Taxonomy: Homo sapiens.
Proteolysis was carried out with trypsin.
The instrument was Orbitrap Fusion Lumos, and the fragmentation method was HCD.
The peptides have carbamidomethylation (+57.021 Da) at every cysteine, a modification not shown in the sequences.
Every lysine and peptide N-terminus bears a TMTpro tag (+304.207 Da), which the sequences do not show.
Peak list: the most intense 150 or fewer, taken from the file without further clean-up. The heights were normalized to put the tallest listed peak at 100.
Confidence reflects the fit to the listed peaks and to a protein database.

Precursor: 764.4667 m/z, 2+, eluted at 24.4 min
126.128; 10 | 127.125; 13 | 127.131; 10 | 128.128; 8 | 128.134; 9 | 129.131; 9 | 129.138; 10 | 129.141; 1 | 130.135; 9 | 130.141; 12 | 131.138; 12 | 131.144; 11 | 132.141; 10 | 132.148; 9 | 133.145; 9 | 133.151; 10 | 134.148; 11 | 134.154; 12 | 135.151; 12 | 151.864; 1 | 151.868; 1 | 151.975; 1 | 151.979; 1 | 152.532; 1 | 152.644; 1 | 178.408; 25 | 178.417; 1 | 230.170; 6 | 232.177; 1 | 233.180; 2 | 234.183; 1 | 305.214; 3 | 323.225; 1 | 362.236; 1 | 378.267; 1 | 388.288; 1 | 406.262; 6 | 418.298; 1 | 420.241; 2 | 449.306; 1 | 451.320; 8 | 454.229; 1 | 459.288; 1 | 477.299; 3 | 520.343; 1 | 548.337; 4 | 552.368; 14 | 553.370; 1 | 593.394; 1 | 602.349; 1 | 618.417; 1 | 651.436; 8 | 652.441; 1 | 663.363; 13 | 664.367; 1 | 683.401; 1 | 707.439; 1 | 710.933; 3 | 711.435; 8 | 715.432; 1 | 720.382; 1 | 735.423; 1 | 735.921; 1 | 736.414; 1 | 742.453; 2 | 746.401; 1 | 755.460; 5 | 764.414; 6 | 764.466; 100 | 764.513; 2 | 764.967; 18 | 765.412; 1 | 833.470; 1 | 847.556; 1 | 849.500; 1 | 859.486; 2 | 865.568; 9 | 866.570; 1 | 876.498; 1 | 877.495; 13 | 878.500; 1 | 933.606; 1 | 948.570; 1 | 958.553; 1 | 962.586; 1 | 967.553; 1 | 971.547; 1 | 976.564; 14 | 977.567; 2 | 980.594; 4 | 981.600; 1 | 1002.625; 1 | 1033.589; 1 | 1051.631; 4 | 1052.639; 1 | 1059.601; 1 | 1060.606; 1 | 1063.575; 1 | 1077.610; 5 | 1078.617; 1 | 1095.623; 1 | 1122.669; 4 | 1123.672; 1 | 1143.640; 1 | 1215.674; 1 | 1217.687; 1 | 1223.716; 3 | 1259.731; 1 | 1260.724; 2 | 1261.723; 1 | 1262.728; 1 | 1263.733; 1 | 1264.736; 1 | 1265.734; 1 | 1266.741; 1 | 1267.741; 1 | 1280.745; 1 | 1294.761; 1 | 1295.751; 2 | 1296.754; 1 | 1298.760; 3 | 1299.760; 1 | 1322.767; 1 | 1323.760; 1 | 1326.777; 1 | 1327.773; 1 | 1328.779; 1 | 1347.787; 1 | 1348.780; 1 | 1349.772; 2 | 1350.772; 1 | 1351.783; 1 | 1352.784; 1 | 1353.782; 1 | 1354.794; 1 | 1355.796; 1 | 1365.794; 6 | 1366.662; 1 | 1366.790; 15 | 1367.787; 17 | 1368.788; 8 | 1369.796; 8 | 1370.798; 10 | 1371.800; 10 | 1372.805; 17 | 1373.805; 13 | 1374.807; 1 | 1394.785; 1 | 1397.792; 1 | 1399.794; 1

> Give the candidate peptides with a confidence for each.
TAADTLVTK [firm]

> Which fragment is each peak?
y1 451.32; y2 552.37; y3 651.44; y5 865.57; y6 980.59; y7 1051.63; y8 1122.67; b1 406.26; b2 477.30; b3 548.34; b4 663.36; b6 877.50; b7 976.56; b8 1077.61; y5-18 847.56; y6-18 962.59; b2-18 459.29; b5-18 746.40; b6-18 859.49; b7-18 958.55; b8-18 1059.60; a1 378.27; a2 449.31; a3 520.34; a6 849.50; a7 948.57; prec-18^2 755.46; prec^2 764.47; whole tag 305.21; tag reporter 126.13; tag reporter 127.13; tag reporter 127.13; tag reporter 128.13; tag reporter 128.13; tag reporter 129.13; tag reporter 129.14; tag reporter 129.14; tag reporter 130.14; tag reporter 130.14; tag reporter 131.14; tag reporter 131.14; tag reporter 132.14; tag reporter 132.15; tag reporter 133.15; tag reporter 133.15; tag reporter 134.15; tag reporter 134.15; tag reporter 135.15; y2 iso1 553.37; y3 iso1 652.44; b4 iso1 664.37; prec^2 iso1 764.97; y5 iso1 866.57; b6 iso1 878.50; b7 iso1 977.57; y6 iso1 981.60; y7 iso1 1052.64; b8-18 iso1 1060.61; b8 iso1 1078.62; y8 iso1 1123.67

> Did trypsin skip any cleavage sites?
No missed sites.